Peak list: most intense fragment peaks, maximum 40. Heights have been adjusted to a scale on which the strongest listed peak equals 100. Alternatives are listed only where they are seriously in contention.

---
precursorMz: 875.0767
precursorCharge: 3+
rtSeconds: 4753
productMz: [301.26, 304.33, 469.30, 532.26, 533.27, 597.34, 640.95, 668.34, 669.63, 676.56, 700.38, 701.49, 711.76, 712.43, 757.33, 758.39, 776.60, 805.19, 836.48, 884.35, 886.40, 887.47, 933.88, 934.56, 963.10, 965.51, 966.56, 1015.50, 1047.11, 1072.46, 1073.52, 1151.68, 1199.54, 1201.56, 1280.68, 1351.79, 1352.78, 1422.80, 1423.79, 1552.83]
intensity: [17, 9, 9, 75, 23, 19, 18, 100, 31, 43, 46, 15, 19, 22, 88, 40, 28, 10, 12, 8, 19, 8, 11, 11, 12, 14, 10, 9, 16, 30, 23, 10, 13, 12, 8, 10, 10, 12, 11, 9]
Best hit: [TMT6plex]-APAGAAPAEGEEAAEGEEGPAPMER 0.99
Modifications: a TMT 6/10/11-plex tag on the N-terminus; Elemental formula: C106[13C]4H172N29[15N]O42S; Calculated mass: 2622.2071 Da; Intensity explained: 86%; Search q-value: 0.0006; Protein: Ribosome production factor 2 homolog (PAPYR_3251, A0ABQ8UQP0); Position in protein: 330-354; Measured neutral mass: 2622.208 Da
Fragment ions:
* 301.26 = b(1)
* 304.33 = y(2)
* 469.30 = b(3)
* 532.26 = y(4)
* 533.27 = y(4) isotope
* 597.34 = b(5)
* 640.95 = b(12)++
* 668.34 = b(6)
* 676.56 = b(13)++
* 700.38 = y(6)
* 701.49 = y(6) isotope
* 711.76 = b(14)++
* 757.33 = y(7)
* 758.39 = y(7) isotope
* 776.60 = b(15)++
* 805.19 = b(16)++
* 836.48 = b(8)
* 886.40 = y(8)
* 887.47 = y(8) isotope
* 933.88 = b(18)++
* 965.51 = b(9)
* 966.56 = b(9) isotope
* 1015.50 = y(9)
* 1072.46 = y(10)
* 1073.52 = y(10) isotope
* 1151.68 = b(11) or b(23)-H2O++
* 1201.56 = y(11)
* 1280.68 = b(12)
* 1351.79 = b(13)
* 1352.78 = b(13) isotope
* 1422.80 = b(14)
* 1423.79 = b(14) isotope

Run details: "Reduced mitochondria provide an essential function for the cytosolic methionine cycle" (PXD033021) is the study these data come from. Species of origin: Paratrimastix pyriformis. Protease used: trypsin. MS2 spectra: CID, acquired on Orbitrap Fusion. Fragments were measured at unit resolution, so match them within 0.5 m/z.